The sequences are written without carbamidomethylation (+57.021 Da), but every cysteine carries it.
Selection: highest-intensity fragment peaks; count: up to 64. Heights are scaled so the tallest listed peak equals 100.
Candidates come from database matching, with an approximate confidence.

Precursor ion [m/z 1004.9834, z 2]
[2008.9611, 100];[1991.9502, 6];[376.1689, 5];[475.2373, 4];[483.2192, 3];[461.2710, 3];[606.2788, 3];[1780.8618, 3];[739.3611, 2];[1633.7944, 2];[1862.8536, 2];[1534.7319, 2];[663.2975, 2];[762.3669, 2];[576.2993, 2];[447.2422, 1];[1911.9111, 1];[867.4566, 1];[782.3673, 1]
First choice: PMFVMGVNHEKYDNSLK
Reliability: secure
Other possibilities: none
Molecular formula: C89H137N23O26S2; Theoretical neutral mass: 2007.9547 Da; Mass error: -1.2 ppm; Matched intensity: 93%; Bonds covered: 12 of 16; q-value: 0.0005; Source protein: Glyceraldehyde-3-phosphate dehydrogenase (GAPDH, P04406); Location: 129-145; Species: Homo sapiens; Termini: one end was not made by the enzyme
Labelled peaks:
- b3, 376.1689
- a4, 447.2422
- y4, 461.2710
- b4, 475.2373
- y5, 576.2993
- b5, 606.2788
- b6, 663.2975
- y6, 739.3611
- b7, 762.3669
- y7, 867.4566
- y13, 1534.7319
- y14, 1633.7944
- y15, 1780.8618
- b16, 1862.8536
- y16, 1911.9111
- precursor, 2008.9611

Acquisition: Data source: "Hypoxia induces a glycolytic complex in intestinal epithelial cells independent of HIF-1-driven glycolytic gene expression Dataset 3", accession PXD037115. Origin (species): Homo sapiens. Sample details: strain: Caco-2; material: cells. The proteins had been digested by trypsin. The experiment used Q Exactive as its mass spectrometer. Fragment m/z values are singly charged equivalents where a charge could be assigned, and as recorded otherwise.